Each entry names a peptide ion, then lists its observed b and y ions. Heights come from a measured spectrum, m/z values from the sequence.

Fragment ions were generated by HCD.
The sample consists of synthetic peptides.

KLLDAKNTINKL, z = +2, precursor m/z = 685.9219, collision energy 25
* 242.186 8 b2
* 260.197 13 y2
* 355.270 8 b3
* 374.240 18 y3
* 470.297 18 b4
* 541.334 6 b5
* 565.332 15 y10 2+
* 620.375 100 b11 2+
* 621.874 20 y11 2+
* 702.414 6 y6
* 830.509 10 y7
* 901.547 22 y8
* 997.604 22 b9
* 1016.573 16 y9
* 1111.647 20 b10
* 1129.658 29 y10
* 1242.742 5 y11

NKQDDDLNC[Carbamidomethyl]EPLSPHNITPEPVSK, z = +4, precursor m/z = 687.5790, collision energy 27
* 147.113 1 y1
* 234.145 3 y2
* 243.145 3 b2
* 328.684 1 y6 2+
* 358.646 1 b6 2+
* 371.204 2 b3
* 415.188 1 b7 2+
* 430.266 7 y4
* 472.209 5 b8 2+
* 486.231 2 b4
* 505.944 12 y14 3+
* 552.225 7 b9 2+
* 561.301 5 y10 2+
* 602.301 3 y16 3+
* 609.828 10 y11 2+
* 616.746 2 b10 2+
* 640.316 1 y17 3+
* 653.344 8 y12 2+
* 656.361 8 y6
* 709.886 4 y13 2+
* 716.285 14 b6
* 757.409 7 y7
* 758.412 100 y14 2+
* 822.933 8 y15 2+
* 829.369 12 b7
* 870.493 2 y8
* 902.949 13 y16 2+
* 943.412 8 b8
* 959.970 6 y17 2+
* 984.536 2 y9
* 1103.442 2 b9
* 1121.595 1 y10
* 1218.648 3 y11
* 1232.485 2 b10
* 1305.680 1 y12
* 1515.817 1 y14

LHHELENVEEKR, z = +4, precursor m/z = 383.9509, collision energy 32
* 152.111 3 y2 2+
* 173.089 1 b4 3+
* 175.119 62 y1
* 194.608 4 b3 2+
* 216.632 5 y3 2+
* 251.150 26 b2
* 259.130 15 b4 2+
* 281.153 2 y4 2+
* 303.214 70 y2
* 315.672 11 b5 2+
* 330.687 12 y5 2+
* 380.193 31 b6 2+
* 387.709 8 y6 2+
* 388.209 39 b3
* 428.218 13 y10 3+
* 432.257 74 y3
* 437.214 30 b7 2+
* 452.230 7 y7 2+
* 473.904 8 y11 3+
* 486.749 3 b8 2+
* 508.772 3 y8 2+
* 517.252 44 b4
* 561.299 100 y4
* 573.293 3 y9 2+
* 630.336 13 b5
* 641.823 6 y10 2+
* 660.367 25 y5
* 759.378 13 b6
* 774.410 17 y6
* 873.421 11 b7
* 903.453 7 y7
* 972.490 1 b8
* 1016.537 2 y8
* 1145.580 1 y9

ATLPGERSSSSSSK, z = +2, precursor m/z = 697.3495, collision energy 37
* 147.113 15 y1
* 173.092 26 b2
* 234.145 16 y2
* 321.177 7 y3
* 495.241 3 y5
* 554.765 69 y11 2+
* 611.307 16 y12 2+
* 669.305 4 y7
* 825.406 6 y8
* 1011.470 13 y10
* 1073.522 4 b11
* 1108.523 100 y11
* 1160.554 5 b12
* 1221.607 12 y12

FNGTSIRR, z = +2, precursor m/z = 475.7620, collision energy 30
* 175.119 100 y1
* 262.119 41 b2
* 316.696 4 y5 2+
* 319.140 5 b3
* 345.206 40 y6 2+
* 402.228 44 y7 2+
* 444.304 4 y3
* 531.336 15 y4
* 632.384 5 y5
* 689.405 30 y6
* 776.405 43 b7
* 803.448 8 y7

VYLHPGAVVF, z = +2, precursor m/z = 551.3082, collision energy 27
* 166.086 90 y1
* 263.139 35 b2
* 265.155 18 y2
* 419.235 8 b8 2+
* 468.769 4 b9 2+
* 513.282 12 b4
* 738.393 13 b7
* 837.462 100 b8
* 839.477 15 y8
* 936.530 53 b9

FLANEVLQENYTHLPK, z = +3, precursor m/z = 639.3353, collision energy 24
* 147.113 1 y1
* 244.166 9 y2
* 247.658 1 y4 2+
* 261.160 28 b2
* 298.182 1 y5 2+
* 332.197 4 b3
* 357.250 3 y3
* 379.713 1 y6 2+
* 436.735 1 y7 2+
* 446.240 1 b4
* 494.309 1 y4
* 501.256 1 y8 2+
* 565.285 2 y9 2+
* 575.282 1 b5
* 595.356 2 y5
* 621.828 6 y10 2+
* 671.362 7 y11 2+
* 674.351 1 b6
* 735.883 6 y12 2+
* 758.420 1 y6
* 780.378 1 b13 2+
* 787.435 1 b7
* 792.904 17 y13 2+
* 828.423 100 y14 2+
* 836.920 1 b14 2+
* 872.462 2 y7
* 884.965 11 y15 2+
* 915.493 1 b8
* 1001.505 3 y8
* 1129.564 3 y9
* 1158.579 1 b10
* 1242.648 3 y10
* 1341.716 1 y11
* 1470.759 1 y12

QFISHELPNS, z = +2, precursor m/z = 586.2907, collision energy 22
* 106.050 3 y1
* 220.093 4 y2
* 276.134 6 b2
* 317.146 100 y3
* 389.218 4 b3
* 428.222 3 b7 2+
* 430.230 5 y4
* 476.748 5 b8 2+
* 533.769 18 b9 2+
* 742.352 4 b6
* 783.363 6 y7
* 855.436 62 b7
* 896.447 21 y8

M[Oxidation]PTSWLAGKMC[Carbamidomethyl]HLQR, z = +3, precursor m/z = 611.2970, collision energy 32
* 175.119 88 y1
* 245.095 44 b2
* 416.262 16 y3
* 515.258 43 y8 2+
* 550.776 98 y9 2+
* 607.318 100 y10 2+
* 700.358 70 y11 2+
* 713.351 77 y5
* 743.874 78 y12 2+
* 794.398 70 y13 2+
* 842.924 20 y14 2+
* 844.392 85 y6
* 1029.508 41 y8
* 1100.545 41 y9

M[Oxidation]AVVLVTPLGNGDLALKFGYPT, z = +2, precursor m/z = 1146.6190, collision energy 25
* 217.118 44 y2
* 219.080 18 b2
* 318.148 64 b3
* 417.217 55 b4
* 530.301 73 b5
* 629.369 47 b6
* 730.417 37 b7
* 781.914 16 y15 2+
* 825.451 13 y7
* 832.438 9 y16 2+
* 938.514 9 y18 2+
* 1009.572 12 y9
* 1352.684 8 y13
* 1562.821 100 y15
* 1663.869 75 y16
* 1762.937 28 y17

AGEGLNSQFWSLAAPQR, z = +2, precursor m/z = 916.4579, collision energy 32
* 129.066 6 b2
* 175.119 16 y1
* 258.108 4 b3
* 303.178 3 y2
* 315.130 13 b4
* 400.230 100 y3
* 428.214 6 b5
* 471.267 48 y4
* 542.305 39 y5
* 629.289 6 b7
* 655.389 23 y6
* 742.421 59 y7
* 757.348 2 b8
* 904.416 4 b9
* 928.500 69 y8
* 1075.568 68 y9
* 1090.495 1 b10
* 1203.627 31 y10
* 1290.659 46 y11
* 1404.702 44 y12
* 1517.786 2 y13
* 1574.807 3 y14

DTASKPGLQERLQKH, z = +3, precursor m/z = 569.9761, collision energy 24
* 156.077 78 y1
* 217.082 8 b2
* 284.172 1 y2
* 288.119 1 b3
* 341.211 1 y5 2+
* 375.151 8 b4
* 503.246 2 b5
* 603.341 41 y10 2+
* 667.389 7 y11 2+
* 710.905 14 y12 2+
* 712.878 6 b13 2+
* 746.423 17 y13 2+
* 776.926 100 b14 2+
* 1051.601 4 y8